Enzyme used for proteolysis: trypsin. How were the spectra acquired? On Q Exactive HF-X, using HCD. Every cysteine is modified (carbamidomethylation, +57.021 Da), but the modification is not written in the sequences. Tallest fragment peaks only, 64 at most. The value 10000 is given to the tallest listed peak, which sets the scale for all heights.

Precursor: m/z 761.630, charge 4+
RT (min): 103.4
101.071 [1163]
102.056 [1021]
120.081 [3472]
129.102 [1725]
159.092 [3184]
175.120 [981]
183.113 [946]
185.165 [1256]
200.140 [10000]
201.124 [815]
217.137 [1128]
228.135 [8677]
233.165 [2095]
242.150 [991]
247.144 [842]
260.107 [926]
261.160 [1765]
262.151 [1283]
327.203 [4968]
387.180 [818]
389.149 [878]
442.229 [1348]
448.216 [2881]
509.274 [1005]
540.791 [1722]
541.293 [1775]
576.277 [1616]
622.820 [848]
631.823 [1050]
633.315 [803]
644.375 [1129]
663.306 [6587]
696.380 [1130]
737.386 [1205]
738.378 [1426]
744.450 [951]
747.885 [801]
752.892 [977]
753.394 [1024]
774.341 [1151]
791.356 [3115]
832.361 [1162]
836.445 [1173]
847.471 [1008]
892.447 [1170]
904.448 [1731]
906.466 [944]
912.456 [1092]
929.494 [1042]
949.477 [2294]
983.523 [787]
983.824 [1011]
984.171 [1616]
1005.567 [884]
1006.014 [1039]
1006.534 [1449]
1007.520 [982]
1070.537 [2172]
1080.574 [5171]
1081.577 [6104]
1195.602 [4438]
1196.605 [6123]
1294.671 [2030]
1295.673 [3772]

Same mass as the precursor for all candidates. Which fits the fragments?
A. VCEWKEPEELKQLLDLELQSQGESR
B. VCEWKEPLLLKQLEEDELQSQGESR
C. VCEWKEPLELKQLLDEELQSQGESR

A, VCEWKEPEELKQLLDLELQSQGESR. Series b and y, matched ions: 14 for A, 12 for B and 12 for C.

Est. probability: 0.99
Assigned peaks: 101.071 -> Q immonium, 102.056 -> E immonium, 159.092 -> W immonium, 175.120 -> y1, 260.107 -> b2, 262.151 -> y2, 387.180 -> y7-H2O++, 389.149 -> b3, 448.216 -> y4, 576.277 -> y5, 633.315 -> b15+++, 663.306 -> y6, 774.341 -> y7-NH3, 791.356 -> y7, 832.361 -> b6, 904.448 -> y8, 949.477 -> b15++, 1006.014 -> b16++, 1070.537 -> b17++
Probably mixed in: NLVDPFVEVSFAGK (2+, m/z 761.40): 228.135 -> b2, 327.203 -> b3, 442.229 -> b4, 509.274 -> y5, 737.386 -> y7, 983.523 -> y9, 1080.574 -> y10, 1195.602 -> y11, 1294.671 -> y12